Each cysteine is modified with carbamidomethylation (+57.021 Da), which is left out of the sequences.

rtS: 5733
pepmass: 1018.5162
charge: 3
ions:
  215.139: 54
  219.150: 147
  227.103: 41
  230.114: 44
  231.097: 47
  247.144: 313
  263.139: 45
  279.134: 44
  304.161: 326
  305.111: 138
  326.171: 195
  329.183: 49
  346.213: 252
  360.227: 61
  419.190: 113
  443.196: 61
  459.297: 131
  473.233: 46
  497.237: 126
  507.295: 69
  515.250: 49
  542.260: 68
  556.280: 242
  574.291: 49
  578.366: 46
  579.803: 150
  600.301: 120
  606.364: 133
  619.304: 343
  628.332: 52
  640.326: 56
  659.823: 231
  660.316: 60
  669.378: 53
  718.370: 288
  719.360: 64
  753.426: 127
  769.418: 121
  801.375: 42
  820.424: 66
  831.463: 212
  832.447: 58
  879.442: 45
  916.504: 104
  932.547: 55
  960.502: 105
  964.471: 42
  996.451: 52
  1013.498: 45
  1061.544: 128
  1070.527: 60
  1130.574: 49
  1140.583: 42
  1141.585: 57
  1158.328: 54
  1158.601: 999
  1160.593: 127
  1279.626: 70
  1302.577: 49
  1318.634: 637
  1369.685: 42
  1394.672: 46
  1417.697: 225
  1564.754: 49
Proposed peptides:
#1 FVVLFFYPLDFTFVCPTELVSLDER [confident, 99%]
Theoretical neutral mass: 3052.5296 Da
Precursor error: -0.9 ppm
Share of listed intensity explained: 71%
Protein match: thioredoxin-dependent peroxiredoxin (PSYICH_LOCUS310, A0A9P0CIT6)
Residues: 69-93
Neutral mass: 3052.527 Da
Fragment assignments: y(10) = 1158.601, y(11) = 1318.634, y(5) = 619.304, y(2) = 304.161, b(2) = 247.144, y(6) = 718.370, b(3) = 346.213, y(11)++ = 659.823, y(12) = 1417.697, y(7) = 831.463, int. PLD = 326.171, y(10)++ = 579.803, a(2) = 219.150, b(5) = 606.364, b(4) = 459.297, y(9) = 1061.544, b(6) = 753.426, y(3) = 419.190, y(8) = 960.502, b(7) = 916.504, int. VLFF = 507.295, int. VLF = 360.227, y(10)-NH3 = 1141.585, y(4)-NH3 = 515.250, int. PLDFT = 574.291, y(13) = 1564.754, int. TE = 231.097, a(5) = 578.366, y(16)++ = 964.471, y(10)-H2O = 1140.583

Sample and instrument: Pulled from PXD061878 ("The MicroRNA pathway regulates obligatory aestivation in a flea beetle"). The sample was prepared from Psylliodes chrysocephalus. Recorded for this sample: material: whole body, adult females (pool of 4). The sample was digested using trypsin. Acquisition details: instrument Q Exactive, fragmentation HCD.